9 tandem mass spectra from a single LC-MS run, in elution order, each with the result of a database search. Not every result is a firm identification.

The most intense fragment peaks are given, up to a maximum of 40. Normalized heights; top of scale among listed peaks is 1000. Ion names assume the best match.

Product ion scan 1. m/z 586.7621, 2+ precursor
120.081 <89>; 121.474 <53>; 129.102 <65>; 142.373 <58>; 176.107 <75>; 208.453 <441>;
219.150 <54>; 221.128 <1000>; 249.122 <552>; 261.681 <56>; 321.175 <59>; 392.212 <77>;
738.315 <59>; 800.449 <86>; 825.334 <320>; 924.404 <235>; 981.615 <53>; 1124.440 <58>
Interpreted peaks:
- y3, 321.175
- y4, 392.212
- y9, 825.334
- y10, 924.404
- b2, 249.122
- y1-18, 129.102
- a2, 221.128
- immonium F, 120.081
Suggested sequence: TFVSGACDASSK
How sure: 90%

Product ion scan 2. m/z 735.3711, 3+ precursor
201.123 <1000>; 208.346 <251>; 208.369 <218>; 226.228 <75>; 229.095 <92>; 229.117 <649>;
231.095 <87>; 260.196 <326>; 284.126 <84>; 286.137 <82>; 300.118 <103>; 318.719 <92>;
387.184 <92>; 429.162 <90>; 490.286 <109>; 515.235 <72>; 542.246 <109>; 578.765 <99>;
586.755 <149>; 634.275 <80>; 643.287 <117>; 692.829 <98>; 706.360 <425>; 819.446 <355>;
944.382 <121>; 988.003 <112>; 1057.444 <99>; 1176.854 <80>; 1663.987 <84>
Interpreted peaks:
- y2, 260.196
- y4, 490.286
- y6, 706.360
- y7, 819.446
- y16(2+), 988.003
- b2, 229.117
- b9(2+), 586.755
- b10(2+), 643.287
- b11(2+), 692.829
- a2, 201.123
- int ET, 231.095
Suggested sequence: VEYQEDRHDLVISETELK picked at isotope +1
How sure: 90%

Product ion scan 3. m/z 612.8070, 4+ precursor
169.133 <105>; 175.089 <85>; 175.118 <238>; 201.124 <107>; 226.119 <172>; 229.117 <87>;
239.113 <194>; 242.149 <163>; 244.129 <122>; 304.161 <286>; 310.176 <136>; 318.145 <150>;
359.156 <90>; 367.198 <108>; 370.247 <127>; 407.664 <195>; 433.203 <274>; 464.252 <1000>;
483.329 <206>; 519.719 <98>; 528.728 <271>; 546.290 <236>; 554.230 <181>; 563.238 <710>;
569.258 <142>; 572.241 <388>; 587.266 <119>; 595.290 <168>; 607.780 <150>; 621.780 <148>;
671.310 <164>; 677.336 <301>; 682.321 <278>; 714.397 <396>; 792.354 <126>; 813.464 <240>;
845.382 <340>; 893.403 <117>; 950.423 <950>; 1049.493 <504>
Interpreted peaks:
- y1, 175.118
- y2, 304.161
- y3, 433.203
- y4, 546.290
- y5, 677.336
- y6, 792.354
- y7, 893.403
- y8, 950.423
- y9, 1049.493
- b3, 370.247
- b4, 483.329
- b6, 714.397
- b7, 813.464
- int VE-28, 201.124
- int VE, 229.117
- int LQ, 242.149
- int DK, 244.129
- int DDK, 359.156
Suggested sequence: KLQIQCVVEDDKVGTDMLEER
How sure: 99%

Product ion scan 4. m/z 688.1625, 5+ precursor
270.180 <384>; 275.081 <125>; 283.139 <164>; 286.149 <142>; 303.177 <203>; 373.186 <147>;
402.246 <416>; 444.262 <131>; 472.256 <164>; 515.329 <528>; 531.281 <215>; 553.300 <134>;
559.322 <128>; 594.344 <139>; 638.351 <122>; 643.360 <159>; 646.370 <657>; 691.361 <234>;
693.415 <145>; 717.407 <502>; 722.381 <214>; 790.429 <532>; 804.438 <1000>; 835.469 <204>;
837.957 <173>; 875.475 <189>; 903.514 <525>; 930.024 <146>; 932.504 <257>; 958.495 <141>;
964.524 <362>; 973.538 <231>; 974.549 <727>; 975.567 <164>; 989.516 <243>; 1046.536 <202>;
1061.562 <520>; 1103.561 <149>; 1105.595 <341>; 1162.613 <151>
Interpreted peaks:
- y2, 303.177
- y3, 402.246
- y4, 515.329
- y5, 646.370
- y6, 717.407
- y7, 804.438
- y8, 875.475
- y9, 932.504
- y10, 989.516
- y11, 1046.536
- y12, 1103.561
- b5, 594.344
- b6, 693.415
- b15(2+), 837.957
- b17(2+), 930.024
- b18(2+), 973.538
- y2-17, 286.149
- b18-18(2+), 964.524
- int C[Carbamidomethyl]N, 275.081
- int PGQ, 283.139
- int MLVQ, 472.256
Suggested sequence: IVIHMVHTLKPGQYGLASIC[Carbamidomethyl]NGGGGASAMLVQR picked at isotope +1
How sure: 65%
Close rivals: IVIHMVHTLKPGQYGLASIC[Carbamidomethyl]N[Deamidated]GGGGASAMLVQR (prob. 30%)
Deamidation and a 13C precursor both add about 1 Da.

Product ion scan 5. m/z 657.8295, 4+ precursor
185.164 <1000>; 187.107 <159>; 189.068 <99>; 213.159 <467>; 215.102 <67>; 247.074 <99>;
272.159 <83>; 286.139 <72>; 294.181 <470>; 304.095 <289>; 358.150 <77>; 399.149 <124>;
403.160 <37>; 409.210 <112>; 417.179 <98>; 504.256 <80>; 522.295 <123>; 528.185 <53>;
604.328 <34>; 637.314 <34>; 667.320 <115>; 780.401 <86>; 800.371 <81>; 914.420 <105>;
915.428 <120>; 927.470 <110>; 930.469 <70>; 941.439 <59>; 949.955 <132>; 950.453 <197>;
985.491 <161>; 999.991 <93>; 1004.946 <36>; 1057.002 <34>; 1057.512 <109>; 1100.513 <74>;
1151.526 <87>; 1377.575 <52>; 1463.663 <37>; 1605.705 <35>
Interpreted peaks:
- y2, 294.181
- y3, 409.210
- y4, 522.295
- y5, 637.314
- y6, 800.371
- y8, 985.491
- y9, 1100.513
- y15(2+), 914.420
- y16(2+), 949.955
- y18(2+), 1057.002
- b2, 213.159
- y16-17(2+), 941.439
- a2, 185.164
- int DV-28, 187.107
- int GM, 189.068
- int DV, 215.102
- int MD, 247.074
- int DVA, 286.139
- int GMD, 304.095
- int GMDV, 403.160
- int IGMD, 417.179
- y16(2+) M+1, 950.453
- y18(2+) M+1, 1057.512
Suggested sequence: IVIGMDVAASEFHRDGKYDLDFK picked at isotope +2
How sure: 99%

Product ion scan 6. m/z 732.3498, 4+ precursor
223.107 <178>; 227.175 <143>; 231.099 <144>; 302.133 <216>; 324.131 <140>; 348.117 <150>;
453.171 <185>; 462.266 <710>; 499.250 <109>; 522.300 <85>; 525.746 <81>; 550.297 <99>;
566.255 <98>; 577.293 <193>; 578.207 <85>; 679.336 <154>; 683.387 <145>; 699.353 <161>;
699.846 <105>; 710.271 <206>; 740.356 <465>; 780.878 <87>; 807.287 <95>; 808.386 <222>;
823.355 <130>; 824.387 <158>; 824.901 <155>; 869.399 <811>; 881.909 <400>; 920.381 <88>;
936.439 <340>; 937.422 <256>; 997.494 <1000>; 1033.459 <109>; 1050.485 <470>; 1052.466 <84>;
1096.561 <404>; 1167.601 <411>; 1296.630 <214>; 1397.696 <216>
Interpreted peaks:
- y4, 462.266
- y5, 577.293
- y6, 740.356
- y7, 869.399
- y8, 997.494
- y8(2+), 499.250
- y9, 1096.561
- y10, 1167.601
- y11, 1296.630
- y12, 1397.696
- y12(2+), 699.353
- y13(2+), 780.878
- y14(2+), 824.387
- y15(2+), 881.909
- b2, 227.175
- b5, 550.297
- b6, 679.336
- b7, 808.386
- b8, 936.439
- b9, 1050.485
- b9(2+), 525.746
- b9-17, 1033.459
- a5, 522.300
- int TE, 231.099
- int TEA, 302.133
- int DAH, 324.131
- int DAHE, 453.171
Suggested sequence: LLDAHEEQNIDSYTEAVKEYDSISR picked at isotope +1
How sure: 99%

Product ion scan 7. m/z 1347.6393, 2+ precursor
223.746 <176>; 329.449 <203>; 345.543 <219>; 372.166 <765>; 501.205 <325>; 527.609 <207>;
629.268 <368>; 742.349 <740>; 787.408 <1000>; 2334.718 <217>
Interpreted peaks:
- b3, 372.166
- b4, 501.205
- b5, 629.268
Suggested sequence: SHFEQWGTLTDC[Carbamidomethyl]VVM[Oxidation]RDPNTKR picked at isotope +1
How sure: 25%
Close rivals: SHFEQWGTITDC[Carbamidomethyl]VVM[Oxidation]RDPNTKR picked at isotope +1 (prob. 15%)
The I/L forms fit the peaks equally well.

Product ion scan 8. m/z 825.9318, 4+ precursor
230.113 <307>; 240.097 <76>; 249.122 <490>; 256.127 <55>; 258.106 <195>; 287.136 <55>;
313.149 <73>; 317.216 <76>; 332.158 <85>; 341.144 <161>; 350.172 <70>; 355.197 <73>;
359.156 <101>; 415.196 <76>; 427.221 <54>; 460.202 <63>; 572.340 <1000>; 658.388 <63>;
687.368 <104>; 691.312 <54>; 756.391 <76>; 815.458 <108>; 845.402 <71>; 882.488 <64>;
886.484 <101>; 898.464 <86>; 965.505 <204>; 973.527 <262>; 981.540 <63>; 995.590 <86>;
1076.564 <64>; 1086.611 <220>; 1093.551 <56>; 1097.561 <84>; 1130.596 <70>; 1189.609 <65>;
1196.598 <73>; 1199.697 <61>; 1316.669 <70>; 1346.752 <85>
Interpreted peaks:
- y3, 317.216
- y6, 572.340
- y7, 687.368
- y8, 815.458
- y9, 886.484
- y10, 973.527
- y11, 1086.611
- y12, 1199.697
- y13, 1346.752
- y18(2+), 981.540
- b2, 249.122
- b3, 350.172
- b3-18, 332.158
- int TQ, 230.113
- int QE-18, 240.097
- int PSA, 256.127
- int QE, 258.106
- int TNA, 287.136
- int TQE-18, 341.144
- int PSAV, 355.197
- int TQE, 359.156
- int TTQE, 460.202
Suggested sequence: TFTTQETITNAETAKEWFLLSAKDPSAVAK picked at isotope +2
How sure: 55%
Close rivals: TFTTQETITN[Deamidated]AETAKEWFLLSAKDPSAVAK picked at isotope +1 (prob. 30%)
Deamidation and a 13C precursor both add about 1 Da.

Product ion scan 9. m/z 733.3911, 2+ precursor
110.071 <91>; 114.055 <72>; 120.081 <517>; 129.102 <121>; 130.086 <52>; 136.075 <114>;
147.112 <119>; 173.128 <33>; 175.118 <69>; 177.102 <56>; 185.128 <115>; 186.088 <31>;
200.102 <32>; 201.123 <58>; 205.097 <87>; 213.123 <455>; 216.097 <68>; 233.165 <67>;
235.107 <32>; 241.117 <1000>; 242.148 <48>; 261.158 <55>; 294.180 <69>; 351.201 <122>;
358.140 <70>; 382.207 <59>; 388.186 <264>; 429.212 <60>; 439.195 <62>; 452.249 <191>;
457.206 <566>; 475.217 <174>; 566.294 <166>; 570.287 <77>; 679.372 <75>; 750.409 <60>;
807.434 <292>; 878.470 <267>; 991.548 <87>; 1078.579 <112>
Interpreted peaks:
- y1, 147.112
- y2, 294.180
- y3, 351.201
- y4, 452.249
- y5, 566.294
- y6, 679.372
- y7, 750.409
- y8, 807.434
- y9, 878.470
- y10, 991.548
- y11, 1078.579
- b2, 241.117
- b3, 388.186
- b4, 475.217
- y1-18, 129.102
- y1-17, 130.086
- b4-18, 457.206
- b5-18, 570.287
- a2, 213.123
- int SL-28, 173.128
- int GF-28, 177.102
- int LA, 185.128
- int AGA, 200.102
- int SL, 201.123
- int GF, 205.097
- int NT, 216.097
- int FS, 235.107
- int LAG, 242.148
- immonium F, 120.081
Suggested sequence: [Delta:H(2)C(2)]-VDFSLAGALNTGFK
How sure: 90%

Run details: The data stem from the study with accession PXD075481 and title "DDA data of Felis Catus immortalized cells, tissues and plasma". Sampled organism(s): Felis catus. Sample conditions: material: brain tissue; health: healthy. Protease: trypsin. Measured on Q Exactive HF (HCD).